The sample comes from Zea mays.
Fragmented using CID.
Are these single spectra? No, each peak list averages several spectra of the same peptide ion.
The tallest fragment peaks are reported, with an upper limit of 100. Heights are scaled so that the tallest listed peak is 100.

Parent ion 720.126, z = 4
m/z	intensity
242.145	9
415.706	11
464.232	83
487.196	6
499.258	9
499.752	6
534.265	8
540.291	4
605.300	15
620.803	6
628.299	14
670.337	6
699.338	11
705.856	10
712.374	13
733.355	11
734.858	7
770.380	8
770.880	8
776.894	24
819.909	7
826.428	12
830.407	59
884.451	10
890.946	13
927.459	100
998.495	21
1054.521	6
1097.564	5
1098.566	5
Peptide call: AAVAWEAGKPLSIEEVEVAPPQAMEVR
Estimated probability: 0.99
Alternatives: none
PTMs: none; Theoretical neutral mass: 2876.4742 Da; Intensity explained: 89%; Cleavages seen: 15 of 26; From protein: Alcohol dehydrogenase 1 (ADH1, P00333); Residues: 12-38; Taxon: Zea mays; Stretches of unproven order: A1-V3, A4-W5, G8-K9, P10-E14, M24-R27
Peaks accounted for: [(927.459, "y8"), (464.232, "y8^2+"), (830.407, "y7"), (776.894, "b15^2+"), (998.495, "y9"), (605.300, "y5"), (628.299, "b6"), (890.946, "b17^2+"), (712.374, "b14^2+"), (826.428, "b16^2+"), (699.338, "b7"), (733.355, "y6"), (415.706, "y7^2+"), (884.451, "b9"), (499.258, "b5"), (242.145, "b3"), (534.265, "y4"), (499.752, "y9^2+"), (487.196, "internal-EEVE"), (1098.566, "y10 isotope"), (1097.564, "y10"), (540.291, "internal-PLSIE")]